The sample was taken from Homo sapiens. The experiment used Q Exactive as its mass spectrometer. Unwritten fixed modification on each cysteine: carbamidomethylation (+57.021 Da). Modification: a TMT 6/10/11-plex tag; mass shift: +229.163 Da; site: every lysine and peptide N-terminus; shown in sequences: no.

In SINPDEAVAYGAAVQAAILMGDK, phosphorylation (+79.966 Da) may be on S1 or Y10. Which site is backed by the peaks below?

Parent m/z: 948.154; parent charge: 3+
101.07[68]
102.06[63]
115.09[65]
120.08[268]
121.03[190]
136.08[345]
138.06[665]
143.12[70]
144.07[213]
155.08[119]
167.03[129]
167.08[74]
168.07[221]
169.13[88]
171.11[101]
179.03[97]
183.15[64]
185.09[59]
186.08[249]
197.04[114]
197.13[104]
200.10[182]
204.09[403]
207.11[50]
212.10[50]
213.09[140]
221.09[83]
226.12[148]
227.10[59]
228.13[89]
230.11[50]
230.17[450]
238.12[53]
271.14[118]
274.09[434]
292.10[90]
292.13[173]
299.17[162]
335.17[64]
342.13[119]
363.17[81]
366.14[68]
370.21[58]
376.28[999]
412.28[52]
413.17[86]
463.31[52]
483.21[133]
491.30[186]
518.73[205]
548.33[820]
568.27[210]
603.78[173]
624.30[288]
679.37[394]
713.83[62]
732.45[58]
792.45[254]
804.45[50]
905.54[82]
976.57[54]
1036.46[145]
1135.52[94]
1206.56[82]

The residue carrying it is S1: S[Phospho]INPDEAVAYGAAVQAAILMGDK. ion(s): b3 at 624.30, b7 at 1036.46 and b8 at 1135.52 | fits: S1 | does not fit: Y10.

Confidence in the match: firm, 99%
Peak identities: y1 = 376.28, y3 = 548.33, cleaved tag = 230.17, y4 = 679.37, immonium Y = 136.08, b3 = 624.30, y5 = 792.45, y2 = 491.30, internal GAA = 200.10, internal AYG = 292.13, internal AVQ = 299.17, b7 = 1036.46, internal PDE = 342.13, internal QAA = 271.14, b8 = 1135.52, internal PDEA = 413.17, y6 = 905.54, b9 = 1206.56, internal AYGA = 363.17, immonium Q = 101.07, immonium E = 102.06, internal AAVQ = 370.21, y7 = 976.57, b2-H3PO4 = 412.28